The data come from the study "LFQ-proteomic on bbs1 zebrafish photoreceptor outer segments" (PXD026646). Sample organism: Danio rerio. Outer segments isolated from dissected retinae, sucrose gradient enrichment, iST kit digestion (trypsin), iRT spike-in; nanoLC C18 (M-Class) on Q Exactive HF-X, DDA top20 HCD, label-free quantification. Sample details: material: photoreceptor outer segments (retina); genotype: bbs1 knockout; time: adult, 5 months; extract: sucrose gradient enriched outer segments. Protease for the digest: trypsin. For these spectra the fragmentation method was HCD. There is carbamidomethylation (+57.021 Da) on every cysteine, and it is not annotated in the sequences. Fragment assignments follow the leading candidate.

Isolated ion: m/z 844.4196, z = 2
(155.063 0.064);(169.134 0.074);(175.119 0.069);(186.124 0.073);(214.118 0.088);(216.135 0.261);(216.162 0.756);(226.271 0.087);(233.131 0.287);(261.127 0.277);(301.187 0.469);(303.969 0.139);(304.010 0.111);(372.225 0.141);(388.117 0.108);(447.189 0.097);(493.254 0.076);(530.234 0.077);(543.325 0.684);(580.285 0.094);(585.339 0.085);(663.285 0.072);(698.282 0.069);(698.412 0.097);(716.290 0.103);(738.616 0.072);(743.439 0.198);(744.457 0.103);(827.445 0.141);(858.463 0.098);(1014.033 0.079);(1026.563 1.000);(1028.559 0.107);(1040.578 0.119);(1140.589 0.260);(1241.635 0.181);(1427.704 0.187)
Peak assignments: 1026.56 = y10, 543.33 = y5, 233.13 = a2, 261.13 = b2, 1140.59 = y11, 743.44 = y7, 1427.70 = y14, 1241.64 = y12, 372.23 = y3-NH3, 858.46 = y8, 447.19 = b4, 530.23 = b5-H2O, 175.12 = y1
Assignment: M[+15.9949]LGETNPADSLPGTIR - 99%
Formula: C70H118N20O26S
Calculated monoisotopic mass: 1686.8247 Da
Matched intensity: 51%
Bond coverage: 8 of 15
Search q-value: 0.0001
Protein's organism: Danio rerio
Neutral mass: 1686.825 Da
Residues whose order the peaks leave open: M1-L2, G3-E4, P7-A8, S10-L11, P12-I15